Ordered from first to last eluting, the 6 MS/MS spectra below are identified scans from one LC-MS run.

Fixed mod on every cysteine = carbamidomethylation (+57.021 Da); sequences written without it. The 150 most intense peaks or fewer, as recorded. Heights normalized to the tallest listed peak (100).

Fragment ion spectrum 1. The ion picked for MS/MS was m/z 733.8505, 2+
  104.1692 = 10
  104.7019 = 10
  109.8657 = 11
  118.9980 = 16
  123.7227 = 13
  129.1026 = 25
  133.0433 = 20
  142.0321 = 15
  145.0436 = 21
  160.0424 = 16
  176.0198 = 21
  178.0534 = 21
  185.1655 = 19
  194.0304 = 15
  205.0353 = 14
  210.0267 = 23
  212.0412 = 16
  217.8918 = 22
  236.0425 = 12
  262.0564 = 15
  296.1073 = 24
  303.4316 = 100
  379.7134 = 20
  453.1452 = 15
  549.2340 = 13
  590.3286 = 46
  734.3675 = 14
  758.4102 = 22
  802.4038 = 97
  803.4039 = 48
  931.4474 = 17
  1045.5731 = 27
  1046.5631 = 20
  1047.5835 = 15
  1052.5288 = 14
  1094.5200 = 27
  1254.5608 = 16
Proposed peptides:
1. VLCYEPDESKAR | highly likely
Chemical formula: C62H99N17O22S
Cleavages seen: 5 of 11
Order not fixed by the main ion series: V1-L2, P6-D7, E8-R12
Peak annotations: 133.0433 (imm C(cam)) | 185.1655 (a2+) | 453.1452 (int. CYE) | 590.3286 (y5+) | 802.4038 (y7+) | 803.4039 (y7+ isotope) | 931.4474 (y8+) | 1094.5200 (y9+) | 1254.5608 (y10+)

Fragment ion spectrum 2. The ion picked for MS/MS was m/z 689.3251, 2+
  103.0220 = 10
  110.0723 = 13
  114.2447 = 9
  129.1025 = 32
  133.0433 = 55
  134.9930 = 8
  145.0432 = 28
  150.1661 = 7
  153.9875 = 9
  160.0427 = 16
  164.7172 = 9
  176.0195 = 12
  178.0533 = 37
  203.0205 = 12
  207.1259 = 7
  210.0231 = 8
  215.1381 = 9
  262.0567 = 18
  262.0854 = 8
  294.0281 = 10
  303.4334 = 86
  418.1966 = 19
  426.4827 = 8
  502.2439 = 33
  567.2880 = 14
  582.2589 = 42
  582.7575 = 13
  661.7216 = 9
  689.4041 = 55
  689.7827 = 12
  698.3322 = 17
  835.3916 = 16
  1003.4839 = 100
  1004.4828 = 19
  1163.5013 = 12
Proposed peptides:
1. ITCPAHMAYGTR | highly likely
Chemical formula: C58H92N18O17S2
Cleavages seen: 5 of 11
Protein's organism: Drosophila virilis
Order not fixed by the main ion series: I1-T2, P4-A5, A8-R12
Peak annotations: 110.0723 (imm H) | 133.0433 (imm C(cam)) | 215.1381 (b2+) | 262.0854 (int. TC) | 418.1966 (y7++) | 502.2439 (y9++) | 567.2880 (y5+) | 582.2589 (y10++) | 582.7575 (y10++ isotope) | 698.3322 (y6+) | 835.3916 (y7+) | 1003.4839 (y9+) | 1004.4828 (y9+ isotope) | 1163.5013 (y10+)

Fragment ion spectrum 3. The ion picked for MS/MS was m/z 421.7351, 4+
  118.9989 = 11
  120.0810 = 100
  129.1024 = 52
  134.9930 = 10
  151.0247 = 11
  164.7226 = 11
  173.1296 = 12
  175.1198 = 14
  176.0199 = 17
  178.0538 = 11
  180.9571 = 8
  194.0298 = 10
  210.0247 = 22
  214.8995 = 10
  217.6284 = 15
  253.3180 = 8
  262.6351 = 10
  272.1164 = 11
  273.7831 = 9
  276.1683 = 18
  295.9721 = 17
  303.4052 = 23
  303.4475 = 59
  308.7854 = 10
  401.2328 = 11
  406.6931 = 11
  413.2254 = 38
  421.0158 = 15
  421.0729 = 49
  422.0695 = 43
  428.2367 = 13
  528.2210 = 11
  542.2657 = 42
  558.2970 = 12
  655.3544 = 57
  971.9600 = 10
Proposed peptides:
1. FKKPDNVSLLEHTR | highly likely
Chemical formula: C75H122N22O22
Cleavages seen: 6 of 13
Protein's organism: Drosophila virilis
Order not fixed by the main ion series: F1-K2, K3-V7, S8-L9, H12-T13
Peak annotations: 120.0810 (imm F) | 175.1198 (y1+) | 262.6351 (y4-H2O++) | 276.1683 (b2+) | 413.2254 (y3+) | 428.2367 (y7++) | 542.2657 (y4+) | 655.3544 (y5+)

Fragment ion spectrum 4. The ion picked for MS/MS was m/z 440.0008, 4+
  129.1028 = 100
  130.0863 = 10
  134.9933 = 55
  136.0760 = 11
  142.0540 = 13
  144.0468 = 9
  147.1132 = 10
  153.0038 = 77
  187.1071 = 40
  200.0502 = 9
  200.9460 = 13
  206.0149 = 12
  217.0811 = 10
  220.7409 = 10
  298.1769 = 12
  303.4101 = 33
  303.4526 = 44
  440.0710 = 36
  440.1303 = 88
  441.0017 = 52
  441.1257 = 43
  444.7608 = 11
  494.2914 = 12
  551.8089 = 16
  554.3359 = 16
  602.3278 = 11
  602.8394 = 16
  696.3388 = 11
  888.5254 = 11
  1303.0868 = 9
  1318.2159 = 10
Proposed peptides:
1. AGKPSLTDVEQDLKKK | highly likely
Chemical formula: C76H133N21O26
Cleavages seen: 5 of 15
Protein's organism: Drosophila virilis
Order not fixed by the main ion series: A1-L6, E10-K15
Peak annotations: 129.1028 (y1-H2O+) | 130.0863 (y1-NH3+) | 147.1132 (y1+) | 444.7608 (y7++) | 494.2914 (y8++) | 551.8089 (y9++) | 554.3359 (b6+) | 602.3278 (y10++) | 888.5254 (y7+)

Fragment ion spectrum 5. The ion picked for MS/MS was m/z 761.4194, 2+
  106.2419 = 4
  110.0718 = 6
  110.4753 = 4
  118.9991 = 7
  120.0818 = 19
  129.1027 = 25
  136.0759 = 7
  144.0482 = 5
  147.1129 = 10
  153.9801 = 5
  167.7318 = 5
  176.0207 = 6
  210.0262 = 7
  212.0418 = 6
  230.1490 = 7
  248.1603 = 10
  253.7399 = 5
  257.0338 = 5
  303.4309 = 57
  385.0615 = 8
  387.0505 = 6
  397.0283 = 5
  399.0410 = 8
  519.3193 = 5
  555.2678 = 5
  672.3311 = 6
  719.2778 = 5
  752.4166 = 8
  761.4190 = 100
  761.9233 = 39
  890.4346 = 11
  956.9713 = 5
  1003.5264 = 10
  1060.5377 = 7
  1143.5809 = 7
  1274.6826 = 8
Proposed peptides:
1. ARIDTDAFLGTLTK | highly likely
Chemical formula: C67H112N18O22
Cleavages seen: 6 of 13
Protein's organism: Drosophila virilis
Order not fixed by the main ion series: A1-D6, A7-F8, T11-L12
Peak annotations: 120.0818 (imm F) | 129.1027 (y1-H2O+) | 147.1129 (y1+) | 230.1490 (y2-H2O+) | 248.1603 (y2+) | 519.3193 (y5+) | 672.3311 (b6+) | 752.4166 (prec-H2O++) | 761.4190 (prec++) | 761.9233 (prec++ isotope) | 890.4346 (b8+) | 1003.5264 (b9+) | 1060.5377 (b10+) | 1143.5809 (b11-H2O+) | 1274.6826 (b12+)

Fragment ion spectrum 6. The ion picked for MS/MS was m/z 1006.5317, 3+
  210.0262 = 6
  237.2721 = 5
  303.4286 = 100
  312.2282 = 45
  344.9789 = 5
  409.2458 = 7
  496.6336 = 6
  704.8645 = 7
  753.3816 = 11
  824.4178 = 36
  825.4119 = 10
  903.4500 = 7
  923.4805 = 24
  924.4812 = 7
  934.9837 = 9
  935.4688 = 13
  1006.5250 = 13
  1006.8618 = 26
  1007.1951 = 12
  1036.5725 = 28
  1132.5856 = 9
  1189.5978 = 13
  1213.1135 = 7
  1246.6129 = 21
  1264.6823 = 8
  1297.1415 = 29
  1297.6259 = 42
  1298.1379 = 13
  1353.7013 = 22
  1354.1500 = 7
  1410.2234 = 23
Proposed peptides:
1. VVLLTDDAGNRAKAEAEDILVASAADYVK | highly likely
Chemical formula: C131H217N35O46
Cleavages seen: 11 of 28
Protein's organism: Drosophila virilis
Order not fixed by the main ion series: D6-E17, S23-D26, Y27-K29
Peak annotations: 312.2282 (b3+) | 409.2458 (y3+) | 753.3816 (y7+) | 824.4178 (y8+) | 923.4805 (y9+) | 924.4812 (y9+ isotope) | 934.9837 (b18++) | 1036.5725 (y10+) | 1246.6129 (y24++) | 1264.6823 (y12+) | 1297.1415 (y25++) | 1353.7013 (y26++) | 1410.2234 (y27++)

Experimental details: Sampled organism(s): Drosophila virilis. FLAG pull-down; on-bead trypsin digestion, reduction, alkylation, desalting; Ultimate 3000 nanoLC, 15 cm ReproSil C18-AQ column, 50-min acetonitrile gradient; Q Exactive HF, data-dependent top-10 acquisition, label-free. Experimental condition: treatment: FLAG pull-down of MSL2vir-FLAG; extract: anti-FLAG affinity purification, on-bead tryptic digest. For digestion, trypsin was used. Fragment spectra were generated by HCD and measured on Q Exactive HF.